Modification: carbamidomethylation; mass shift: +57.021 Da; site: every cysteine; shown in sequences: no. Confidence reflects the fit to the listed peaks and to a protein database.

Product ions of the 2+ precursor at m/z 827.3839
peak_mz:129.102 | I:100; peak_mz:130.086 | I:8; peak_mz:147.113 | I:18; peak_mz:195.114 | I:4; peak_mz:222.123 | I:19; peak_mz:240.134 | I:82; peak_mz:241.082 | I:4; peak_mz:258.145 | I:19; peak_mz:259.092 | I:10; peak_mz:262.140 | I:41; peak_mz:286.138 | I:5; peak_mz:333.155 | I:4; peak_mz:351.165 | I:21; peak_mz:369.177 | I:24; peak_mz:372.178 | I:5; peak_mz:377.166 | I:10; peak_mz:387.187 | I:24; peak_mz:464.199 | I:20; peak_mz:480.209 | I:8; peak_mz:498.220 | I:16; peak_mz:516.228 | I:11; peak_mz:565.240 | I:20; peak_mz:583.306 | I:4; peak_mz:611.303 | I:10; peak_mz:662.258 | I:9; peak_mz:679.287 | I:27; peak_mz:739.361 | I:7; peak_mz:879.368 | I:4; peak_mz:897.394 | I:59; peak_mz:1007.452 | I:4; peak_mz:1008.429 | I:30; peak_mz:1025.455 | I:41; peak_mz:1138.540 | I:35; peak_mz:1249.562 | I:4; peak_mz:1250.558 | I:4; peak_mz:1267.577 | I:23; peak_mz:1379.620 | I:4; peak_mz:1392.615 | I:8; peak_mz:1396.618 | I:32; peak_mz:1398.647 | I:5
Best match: EKEELQAFNTSDDK, confident
Mods: none | Calculated mass: 1652.7530 Da | Error: +0.2 ppm | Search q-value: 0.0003 | Organism: Helicobacter pylori | Precursor neutral mass: 1652.753 Da
Explained peaks:
peak_mz:129.102 | I:100 | annotation:y1-H2O; peak_mz:130.086 | I:8 | annotation:y1-NH3; peak_mz:147.113 | I:18 | annotation:y1; peak_mz:195.114 | I:4 | annotation:n/a; peak_mz:222.123 | I:19 | annotation:n/a; peak_mz:240.134 | I:82 | annotation:b2-H2O; peak_mz:241.082 | I:4 | annotation:int. EE-H2O; peak_mz:258.145 | I:19 | annotation:b2; peak_mz:259.092 | I:10 | annotation:int. EE; peak_mz:262.140 | I:41 | annotation:y2; peak_mz:286.138 | I:5 | annotation:n/a; peak_mz:333.155 | I:4 | annotation:int. AFN; peak_mz:351.165 | I:21 | annotation:n/a; peak_mz:369.177 | I:24 | annotation:b3-H2O; peak_mz:372.178 | I:5 | annotation:int. EEL; peak_mz:377.166 | I:10 | annotation:y3; peak_mz:387.187 | I:24 | annotation:b3; peak_mz:464.199 | I:20 | annotation:y4; peak_mz:480.209 | I:8 | annotation:n/a; peak_mz:498.220 | I:16 | annotation:b4-H2O; peak_mz:516.228 | I:11 | annotation:b4; peak_mz:565.240 | I:20 | annotation:y5; peak_mz:583.306 | I:4 | annotation:n/a; peak_mz:611.303 | I:10 | annotation:b5-H2O; peak_mz:662.258 | I:9 | annotation:y6-NH3; peak_mz:679.287 | I:27 | annotation:y6; peak_mz:739.361 | I:7 | annotation:b6-H2O; peak_mz:879.368 | I:4 | annotation:n/a; peak_mz:897.394 | I:59 | annotation:y8; peak_mz:1007.452 | I:4 | annotation:y9-H2O; peak_mz:1008.429 | I:30 | annotation:y9-NH3; peak_mz:1025.455 | I:41 | annotation:y9; peak_mz:1138.540 | I:35 | annotation:y10; peak_mz:1249.562 | I:4 | annotation:y11-H2O; peak_mz:1250.558 | I:4 | annotation:y11-NH3; peak_mz:1267.577 | I:23 | annotation:y11; peak_mz:1379.620 | I:4 | annotation:n/a; peak_mz:1392.615 | I:8 | annotation:b12; peak_mz:1396.618 | I:32 | annotation:y12; peak_mz:1398.647 | I:5 | annotation:n/a

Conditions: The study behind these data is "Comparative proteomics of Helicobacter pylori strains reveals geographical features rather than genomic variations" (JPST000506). Sample details: organism: Helicobacter pylori. Protease: trypsin.